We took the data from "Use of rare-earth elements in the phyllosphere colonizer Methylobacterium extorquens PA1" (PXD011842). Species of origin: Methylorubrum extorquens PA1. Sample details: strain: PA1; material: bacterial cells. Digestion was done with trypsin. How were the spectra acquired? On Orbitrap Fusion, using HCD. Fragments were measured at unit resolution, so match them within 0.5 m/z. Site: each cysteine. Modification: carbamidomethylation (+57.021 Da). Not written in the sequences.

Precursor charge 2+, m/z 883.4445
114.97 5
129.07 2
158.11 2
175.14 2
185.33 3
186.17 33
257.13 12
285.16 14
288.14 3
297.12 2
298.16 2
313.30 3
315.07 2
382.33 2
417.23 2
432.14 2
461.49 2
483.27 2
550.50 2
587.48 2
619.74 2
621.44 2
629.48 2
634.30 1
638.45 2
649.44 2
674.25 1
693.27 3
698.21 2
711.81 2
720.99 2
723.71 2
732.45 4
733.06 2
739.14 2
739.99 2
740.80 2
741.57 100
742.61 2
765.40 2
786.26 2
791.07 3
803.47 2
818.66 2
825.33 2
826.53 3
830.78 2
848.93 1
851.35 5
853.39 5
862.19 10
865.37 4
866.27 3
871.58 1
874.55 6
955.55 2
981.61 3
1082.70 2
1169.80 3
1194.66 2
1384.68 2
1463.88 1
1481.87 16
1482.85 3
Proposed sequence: (carb)-AAVPSGASTGAHEAVELR [high]
Theoretical neutral mass: 1764.8755 Da; Mass error: -0.6 ppm; Explained intensity: 69%; Cleavages seen: 12 of 17; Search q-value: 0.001; Protein match: Enolase (eno, A9W6G9); Protein positions: 35-52; Protein's organism: Methylorubrum extorquens; Precursor neutral mass: 1764.874 Da
Labelled peaks:
114.97: b1
175.14: y1
186.17: b2
257.13: a3
285.16: b3
288.14: y2
417.23: y3
587.48: y5
649.44: y13++
732.45: y15-H2O++
741.57: y15++
791.07: y16++
826.53: y17++
853.39: y7
874.55: parent-H2O++
981.61: y9
1082.70: y10
1384.68: y14
1481.87: y15
1482.85: y15 13C